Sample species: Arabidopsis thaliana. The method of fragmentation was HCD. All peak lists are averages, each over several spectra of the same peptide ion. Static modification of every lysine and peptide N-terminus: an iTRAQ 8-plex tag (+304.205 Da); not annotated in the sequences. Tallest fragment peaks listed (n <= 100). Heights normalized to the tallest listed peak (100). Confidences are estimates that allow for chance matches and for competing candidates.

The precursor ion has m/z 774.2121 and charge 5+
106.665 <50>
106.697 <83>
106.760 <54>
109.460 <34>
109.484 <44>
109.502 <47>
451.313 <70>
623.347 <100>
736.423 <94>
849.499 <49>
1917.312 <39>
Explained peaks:
y1 +K 451.31
b3 +GFN 623.35
b4 +L 736.42
b5 +I 849.50
Rank 1: GFNLILSGEFDSLPEQAFYLVGNIDEATAK
Est. probability: 60%